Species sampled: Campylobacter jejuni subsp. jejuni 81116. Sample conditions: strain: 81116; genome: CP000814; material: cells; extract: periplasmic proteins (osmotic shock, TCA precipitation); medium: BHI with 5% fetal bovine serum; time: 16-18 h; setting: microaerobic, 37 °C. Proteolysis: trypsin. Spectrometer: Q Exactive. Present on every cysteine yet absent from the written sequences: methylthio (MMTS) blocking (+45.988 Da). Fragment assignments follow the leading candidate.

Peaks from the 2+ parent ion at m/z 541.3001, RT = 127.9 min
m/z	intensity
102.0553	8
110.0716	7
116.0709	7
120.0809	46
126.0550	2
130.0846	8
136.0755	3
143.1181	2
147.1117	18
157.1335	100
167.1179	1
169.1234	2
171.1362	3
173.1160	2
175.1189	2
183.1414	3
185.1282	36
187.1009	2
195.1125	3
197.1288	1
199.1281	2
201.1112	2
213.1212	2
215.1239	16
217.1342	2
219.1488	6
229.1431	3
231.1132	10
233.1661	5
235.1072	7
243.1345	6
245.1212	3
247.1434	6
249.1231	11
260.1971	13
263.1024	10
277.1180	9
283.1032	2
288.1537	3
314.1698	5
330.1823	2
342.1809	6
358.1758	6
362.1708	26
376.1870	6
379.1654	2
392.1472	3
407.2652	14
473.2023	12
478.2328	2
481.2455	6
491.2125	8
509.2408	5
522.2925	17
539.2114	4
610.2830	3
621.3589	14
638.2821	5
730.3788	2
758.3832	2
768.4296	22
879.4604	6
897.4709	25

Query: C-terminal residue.
Lysine (K)

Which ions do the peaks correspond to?
147.11 → y1
260.20 → y2
407.27 → y3
522.29 → y4
621.36 → y5
768.43 → y6
897.47 → y7
185.13 → b2
314.17 → b3
130.08 → y1-NH3
879.46 → y7-H2O
167.12 → b2-H2O
157.13 → a2
219.15 → FV-CO internal
235.11 → DF-CO internal
243.13 → LE internal
247.14 → FV internal
249.12 → EF-CO internal
263.10 → DF internal
277.12 → EF internal
358.18 → EFV-H2O internal
362.17 → FVD internal
376.19 → EFV internal
491.21 → EFVD internal
509.24 → FVDF internal
102.06 → immonium E
120.08 → immonium F

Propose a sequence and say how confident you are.
ALEFVDFIK
Assignment confidence: firm, 99%
Other candidates: none found

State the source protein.
AcfC family adhesin PEB2 (peb2, A0A5T0IQY1), residues 221 to 229; number of other genes with the same peptide: 2.

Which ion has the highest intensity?
Ion: a2. m/z: 157.1335. Corresponds to the first 2 residues (AL), charge 1+, minus CO.

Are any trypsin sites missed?
No.

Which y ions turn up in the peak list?
y1, y2, y3, y4, y5, y6 and y7.